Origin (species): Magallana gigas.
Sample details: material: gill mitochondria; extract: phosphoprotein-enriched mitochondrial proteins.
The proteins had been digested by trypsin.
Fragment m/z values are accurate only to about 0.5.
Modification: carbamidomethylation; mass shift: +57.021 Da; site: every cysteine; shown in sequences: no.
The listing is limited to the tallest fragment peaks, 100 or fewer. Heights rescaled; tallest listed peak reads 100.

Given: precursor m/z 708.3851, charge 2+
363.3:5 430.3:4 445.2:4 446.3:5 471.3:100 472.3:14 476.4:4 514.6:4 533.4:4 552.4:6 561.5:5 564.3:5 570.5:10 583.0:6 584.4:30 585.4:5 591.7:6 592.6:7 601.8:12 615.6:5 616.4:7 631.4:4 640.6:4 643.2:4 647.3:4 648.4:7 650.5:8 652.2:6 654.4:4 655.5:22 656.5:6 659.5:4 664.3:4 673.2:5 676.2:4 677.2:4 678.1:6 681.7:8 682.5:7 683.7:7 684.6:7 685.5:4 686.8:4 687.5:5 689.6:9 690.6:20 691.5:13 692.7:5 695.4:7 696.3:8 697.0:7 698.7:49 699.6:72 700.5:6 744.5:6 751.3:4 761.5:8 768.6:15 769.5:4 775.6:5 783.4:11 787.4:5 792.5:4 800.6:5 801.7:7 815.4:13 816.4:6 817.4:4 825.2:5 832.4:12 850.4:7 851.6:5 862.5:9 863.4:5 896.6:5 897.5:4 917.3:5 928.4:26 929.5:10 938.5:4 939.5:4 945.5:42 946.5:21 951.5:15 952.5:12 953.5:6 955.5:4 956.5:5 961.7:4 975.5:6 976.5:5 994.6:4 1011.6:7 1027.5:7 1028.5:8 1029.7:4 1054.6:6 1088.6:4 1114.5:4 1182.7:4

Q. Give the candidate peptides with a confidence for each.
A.
  LYQNELALPAQR	99%

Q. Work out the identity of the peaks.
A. y4 (471.3), p-H2O(2+) (699.6), b8 (945.5), y5 (584.4), b8-NH3 (928.4), y6 (655.5), b8 13C (946.5), y7 (768.6), y4 13C (472.3), b7-NH3 (815.4), b7 (832.4), y10(2+) (570.5), b8-NH3 13C (929.5), b6 (761.5), y9 (1011.6), y6 13C (656.5), b6-NH3 (744.5), b7-NH3 13C (816.4), y5 13C (585.4), y7 13C (769.5), y9-NH3 (994.6)

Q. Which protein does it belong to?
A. RNA helicase (A0A8W8N375), residues 1186 to 1197.

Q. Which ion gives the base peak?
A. m/z 471.3 is assigned as y4, that is, the last 4 residues (PAQR), charge 1+.